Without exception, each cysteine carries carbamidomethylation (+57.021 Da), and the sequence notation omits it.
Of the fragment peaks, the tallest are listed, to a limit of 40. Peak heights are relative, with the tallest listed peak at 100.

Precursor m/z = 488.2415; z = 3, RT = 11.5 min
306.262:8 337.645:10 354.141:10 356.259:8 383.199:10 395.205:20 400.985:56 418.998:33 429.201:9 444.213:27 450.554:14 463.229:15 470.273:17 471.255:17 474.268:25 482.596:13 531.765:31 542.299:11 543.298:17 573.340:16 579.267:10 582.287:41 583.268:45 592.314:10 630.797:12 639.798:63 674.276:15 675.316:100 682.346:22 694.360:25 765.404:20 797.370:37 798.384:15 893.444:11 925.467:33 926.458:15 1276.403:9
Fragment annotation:
y3 +GYR 395.205
y5 +GM 583.268
y6 +V 682.346
y7 +D 797.370
y8 +K 925.467
y8^2 463.229
y9^2 +H 531.765
y10^2 +T 582.287
y11^2 +D 639.798
y12^2 +A 675.316
y11-H2O^2 630.797
b4-H2O 383.199
int(DTH) 354.141
Best match: LADTHKDVGMGYR (confidence 0.99)
Mods: none; Molecular formula: C62H99N19O20S; Error: -0.5 ppm; Matched intensity: 52%; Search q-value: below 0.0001; Protein match: Uncharacterized protein (MXAN_1392, Q1DCH4); Location: 35-47; Organism: Myxococcus xanthus; Observed mass: 1461.703 Da; Residues the ladder does not order: G9-M10, G11-R13

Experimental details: Sample origin: Myxococcus xanthus DK 1622. Conditions of this sample: strain: DK1622 background; material: cells. Digest: trypsin. Instrument = Orbitrap Exploris 480; fragmentation = HCD.